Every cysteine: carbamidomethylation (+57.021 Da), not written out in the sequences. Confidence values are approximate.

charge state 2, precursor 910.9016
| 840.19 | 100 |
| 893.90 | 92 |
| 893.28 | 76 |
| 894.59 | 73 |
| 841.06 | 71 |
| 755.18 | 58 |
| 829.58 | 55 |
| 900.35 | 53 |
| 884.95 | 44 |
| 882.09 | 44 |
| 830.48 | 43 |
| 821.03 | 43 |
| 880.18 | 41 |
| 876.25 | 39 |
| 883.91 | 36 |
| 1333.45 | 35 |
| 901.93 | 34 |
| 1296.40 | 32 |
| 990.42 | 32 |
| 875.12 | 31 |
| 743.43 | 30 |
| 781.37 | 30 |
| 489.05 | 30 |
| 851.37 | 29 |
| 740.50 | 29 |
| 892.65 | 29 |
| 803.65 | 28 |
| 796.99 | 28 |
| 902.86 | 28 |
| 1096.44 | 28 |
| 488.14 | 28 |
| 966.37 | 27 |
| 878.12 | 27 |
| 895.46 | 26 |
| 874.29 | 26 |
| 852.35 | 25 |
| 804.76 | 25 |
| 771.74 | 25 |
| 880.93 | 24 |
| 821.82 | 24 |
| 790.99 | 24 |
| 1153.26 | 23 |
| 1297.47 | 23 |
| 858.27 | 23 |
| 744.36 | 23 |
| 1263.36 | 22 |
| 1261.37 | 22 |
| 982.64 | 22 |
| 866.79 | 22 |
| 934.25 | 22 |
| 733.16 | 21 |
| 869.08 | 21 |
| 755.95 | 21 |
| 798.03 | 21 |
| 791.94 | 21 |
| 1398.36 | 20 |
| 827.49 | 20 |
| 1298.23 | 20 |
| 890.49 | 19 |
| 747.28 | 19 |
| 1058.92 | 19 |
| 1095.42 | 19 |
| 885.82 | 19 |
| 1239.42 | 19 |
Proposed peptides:
- YPYTGSWDCAMQTLK (probable)
Mods: only the fixed ones | Mass error: -1.3 ppm | Matched intensity: 12% | Bond coverage: 6 of 14 | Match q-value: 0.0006 | Residues the ladder does not order: P2-T4, S6-W7, C9-M11, Q12-K15
Fragment assignments: y4 at 489.05, y14^2 at 829.58, y7 at 851.37, precursor-H2O^2 at 901.93, y8 at 966.37, y10 at 1239.42, y11 at 1296.40, y11+i at 1297.47

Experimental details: Proteolysis: trypsin. Fragmented using CID. The fragment scans are low resolution (about ±0.5 m/z).